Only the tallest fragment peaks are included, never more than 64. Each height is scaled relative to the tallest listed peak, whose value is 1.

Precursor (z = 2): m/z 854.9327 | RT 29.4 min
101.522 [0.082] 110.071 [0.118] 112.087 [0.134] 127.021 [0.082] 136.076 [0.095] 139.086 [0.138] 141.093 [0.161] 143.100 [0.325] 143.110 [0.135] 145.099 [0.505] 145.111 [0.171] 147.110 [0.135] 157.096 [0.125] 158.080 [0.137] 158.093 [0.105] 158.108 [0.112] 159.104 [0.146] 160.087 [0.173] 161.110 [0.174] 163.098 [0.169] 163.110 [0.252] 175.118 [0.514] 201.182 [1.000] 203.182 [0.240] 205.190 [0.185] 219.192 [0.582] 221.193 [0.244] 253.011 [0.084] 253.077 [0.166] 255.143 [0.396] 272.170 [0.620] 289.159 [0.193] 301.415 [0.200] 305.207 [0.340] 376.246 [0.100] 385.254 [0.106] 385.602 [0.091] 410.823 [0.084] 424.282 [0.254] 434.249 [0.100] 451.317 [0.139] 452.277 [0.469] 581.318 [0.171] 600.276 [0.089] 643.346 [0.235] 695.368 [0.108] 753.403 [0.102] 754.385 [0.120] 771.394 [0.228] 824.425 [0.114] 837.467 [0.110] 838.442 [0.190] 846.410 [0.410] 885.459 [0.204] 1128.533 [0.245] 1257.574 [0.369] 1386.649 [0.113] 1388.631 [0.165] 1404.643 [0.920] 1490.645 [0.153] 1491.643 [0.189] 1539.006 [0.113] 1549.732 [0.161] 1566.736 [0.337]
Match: [iTRAQ8plex]-FENENQGSNLPR - 99%
PTMs: an iTRAQ 8-plex tag on the N-terminus; Elemental formula: C65[13C]7H113N22[15N]O25; Theoretical neutral mass: 1707.8483 Da; Precursor mass error: +1.5 ppm; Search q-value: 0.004; Neutral mass: 1707.851 Da; Residues the ladder does not order: N5-Q6, G7-N9
Matched peaks:
- 272.170: y2
- 175.118: y1
- 452.277: b1
- 846.410: p-NH3^2
- 255.143: y2-NH3
- 1257.574: y11
- 424.282: a1
- 1128.533: y10
- 643.346: y6
- 885.459: y8
- 581.318: b2
- 112.087: imm. R-NH3
- 754.385: y7-NH3
- 695.368: b3
- 385.254: y3
- 158.093: y1-NH3
- 753.403: y7-H2O

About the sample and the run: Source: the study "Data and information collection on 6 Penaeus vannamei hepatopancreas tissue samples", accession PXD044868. The sample analysed here came from Penaeus vannamei. The sample: material: hepatopancreas; treatment: white spot syndrome virus infection; time: 12 h post infection. Digestion enzyme: trypsin. The peptides were measured on Q Exactive HF.